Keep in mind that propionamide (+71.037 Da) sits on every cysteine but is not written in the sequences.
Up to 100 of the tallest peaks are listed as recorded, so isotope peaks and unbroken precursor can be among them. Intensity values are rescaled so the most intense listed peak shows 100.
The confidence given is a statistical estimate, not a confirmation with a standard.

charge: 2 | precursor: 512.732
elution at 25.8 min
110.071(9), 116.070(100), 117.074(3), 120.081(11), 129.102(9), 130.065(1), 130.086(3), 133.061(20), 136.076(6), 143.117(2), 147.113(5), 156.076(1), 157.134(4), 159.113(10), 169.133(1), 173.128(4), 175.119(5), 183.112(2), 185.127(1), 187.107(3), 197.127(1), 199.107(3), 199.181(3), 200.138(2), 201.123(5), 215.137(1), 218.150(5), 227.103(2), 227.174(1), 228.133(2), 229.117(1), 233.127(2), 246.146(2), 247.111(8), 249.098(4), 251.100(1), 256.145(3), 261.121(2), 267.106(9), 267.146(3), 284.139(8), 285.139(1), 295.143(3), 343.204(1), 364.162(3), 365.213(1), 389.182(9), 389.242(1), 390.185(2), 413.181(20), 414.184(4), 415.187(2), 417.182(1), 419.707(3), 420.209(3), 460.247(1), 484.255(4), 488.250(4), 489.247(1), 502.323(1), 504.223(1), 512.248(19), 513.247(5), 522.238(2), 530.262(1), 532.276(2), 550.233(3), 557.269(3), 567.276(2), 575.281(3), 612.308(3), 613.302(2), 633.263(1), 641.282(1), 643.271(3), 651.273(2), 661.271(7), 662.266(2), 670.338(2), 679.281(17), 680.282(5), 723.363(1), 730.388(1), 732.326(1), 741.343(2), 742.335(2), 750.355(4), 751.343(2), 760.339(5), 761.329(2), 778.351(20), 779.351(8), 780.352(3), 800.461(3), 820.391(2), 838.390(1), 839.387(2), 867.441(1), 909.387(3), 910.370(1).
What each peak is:
y1 116.070
y2 247.111
b2 267.106
b3 364.162
b4 550.233
b5 679.281
b6 778.351
b7 909.387
b2-H2O 249.098
b5-H2O 661.271
b6-H2O 760.339
a6 750.355
precursor-NH3^2 504.223
int EV-CO 201.123
int EV 229.117
int PW-CO 256.145
int PW 284.139
int PWE 413.181
int PWEV 512.248
imm(H) 110.071
y1+i 117.074
int PWE+i 414.184
int PWE+2i 415.187
b5+i 680.282
b6+i 779.351
b6+2i 780.352
ID: EHPWEVMP
Match probability: 0.98
Alternative assignments: nothing close
Molecular formula: C47H65N11O13S | Share of listed intensity explained: 56% | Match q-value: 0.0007 | Protein: Small ribosomal subunit protein uS2 (Rpsa, P14206) | Position in protein: 192-199 | Organism: Mus musculus | Termini: one end was not made by the enzyme | Order not shown by the fragments: E1-H2

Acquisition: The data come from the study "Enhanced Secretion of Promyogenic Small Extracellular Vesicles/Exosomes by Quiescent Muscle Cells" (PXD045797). Taxonomy: Mus musculus. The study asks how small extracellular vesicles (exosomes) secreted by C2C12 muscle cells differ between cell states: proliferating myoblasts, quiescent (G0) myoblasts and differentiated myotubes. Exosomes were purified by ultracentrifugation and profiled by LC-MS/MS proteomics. The proteins had been digested by trypsin. MS instrument: Orbitrap Exploris 240 | fragmentation: HCD.